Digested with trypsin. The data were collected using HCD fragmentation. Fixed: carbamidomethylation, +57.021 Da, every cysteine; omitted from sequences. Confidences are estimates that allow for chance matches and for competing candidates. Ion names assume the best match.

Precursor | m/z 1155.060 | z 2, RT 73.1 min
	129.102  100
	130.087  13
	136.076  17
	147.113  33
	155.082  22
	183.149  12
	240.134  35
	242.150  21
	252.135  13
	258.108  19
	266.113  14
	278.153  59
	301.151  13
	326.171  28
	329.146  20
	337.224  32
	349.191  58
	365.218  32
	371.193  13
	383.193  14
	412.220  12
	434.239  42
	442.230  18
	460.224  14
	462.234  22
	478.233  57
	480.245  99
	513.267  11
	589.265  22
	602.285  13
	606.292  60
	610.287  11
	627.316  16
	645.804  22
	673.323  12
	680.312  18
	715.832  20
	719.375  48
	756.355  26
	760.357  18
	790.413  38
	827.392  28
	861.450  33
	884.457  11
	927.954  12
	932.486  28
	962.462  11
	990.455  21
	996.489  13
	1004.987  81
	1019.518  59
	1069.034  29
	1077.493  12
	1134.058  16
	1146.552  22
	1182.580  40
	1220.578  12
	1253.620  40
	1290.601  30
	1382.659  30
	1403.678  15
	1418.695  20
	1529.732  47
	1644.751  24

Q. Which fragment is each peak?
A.
147.113,y(1)
278.153,y(2)
349.191,y(3)
478.233,y(4)
606.292,y(5)
719.375,y(6)
790.413,y(7)
861.450,y(8)
932.486,y(9)
1019.518,y(10)
1182.580,y(11)
1253.620,y(12)
627.316,y(12) 2+
1382.659,y(13)
1529.732,y(14)
1644.751,y(15)
927.954,y(17) 2+
1004.987,y(19) 2+
1069.034,y(20) 2+
301.151,b(2)
1290.601,b(11)
645.804,b(11) 2+
760.357,b(14) 2+
129.102,y(1)-H2O
130.087,y(1)-NH3
460.224,y(4)-H2O
589.265,y(5)-NH3
680.312,b(12)-H2O 2+
715.832,b(13)-H2O 2+
1146.552,precursor-NH3 2+
155.082,int PG
242.150,int LQ
252.135,int PGP
258.108,int QE
326.171,int PLD
329.146,int QEA
365.218,int PGPL
371.193,int LQE
383.193,int GPLD
442.230,int ALQE
480.245,int PGPLD
602.285,int PLDFE
673.323,int PLDFEA
136.076,immonium Y

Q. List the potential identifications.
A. [Carbamyl]-EKPGPLDFEAYSAAALQEAMK (prob. 99%)

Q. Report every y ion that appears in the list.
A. y1, y2, y3, y4, y5, y6, y7, y8, y9, y10, y11, y12, y13, y14, y15, y17, y19 and y20.

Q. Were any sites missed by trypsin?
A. No.